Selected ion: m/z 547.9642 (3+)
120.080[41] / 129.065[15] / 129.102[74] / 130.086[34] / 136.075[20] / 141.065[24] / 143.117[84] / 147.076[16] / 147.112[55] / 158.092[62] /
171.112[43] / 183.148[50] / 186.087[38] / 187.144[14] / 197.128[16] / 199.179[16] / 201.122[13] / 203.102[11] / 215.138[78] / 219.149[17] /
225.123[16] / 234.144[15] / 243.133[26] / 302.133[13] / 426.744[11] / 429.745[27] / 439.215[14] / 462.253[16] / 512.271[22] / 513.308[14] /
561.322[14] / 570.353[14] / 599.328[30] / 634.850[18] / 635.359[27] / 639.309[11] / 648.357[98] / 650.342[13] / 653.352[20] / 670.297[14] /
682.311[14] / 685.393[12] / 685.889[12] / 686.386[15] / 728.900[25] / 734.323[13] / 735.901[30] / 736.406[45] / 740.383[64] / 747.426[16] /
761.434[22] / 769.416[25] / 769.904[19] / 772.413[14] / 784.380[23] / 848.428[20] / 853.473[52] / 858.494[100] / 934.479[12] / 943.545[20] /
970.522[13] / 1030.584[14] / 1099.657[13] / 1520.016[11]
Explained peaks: y1 at 147.112, y2 at 234.144, y4 at 462.253, y5 at 561.322, y6 at 648.357, y7 at 761.434, y8 at 858.494, y8^2+ at 429.745, y13^2+ at 728.900, b2 at 186.087, b7 at 784.380, y1-18 at 129.102, y1-17 at 130.086, b6-17 at 639.309, a2 at 158.092, SVD internal at 302.133, PISVD internal at 512.271
Best candidate: NANDKLQPISVDLSK
Certainty: confident
Formula: C70H120N20O25
Theoretical neutral mass: 1640.8733 Da
Explained intensity: 37%
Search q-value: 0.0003
Source protein: Ubiquitin-like modifier-activating enzyme ATG7 (atg-7, G5EBK4)
Position in protein: 276-290
Protein's organism: Caenorhabditis elegans
Observed mass: 1640.871 Da

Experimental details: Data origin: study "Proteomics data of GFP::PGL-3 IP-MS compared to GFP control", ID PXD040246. The sample was prepared from Caenorhabditis elegans. Experimental condition: material: embryos; treatment: heat stress (26 °C); extract: GFP-Trap immunoprecipitation. Proteins were cut into peptides with trypsin. Mass spectrometer Orbitrap Exploris 480, fragmentation HCD.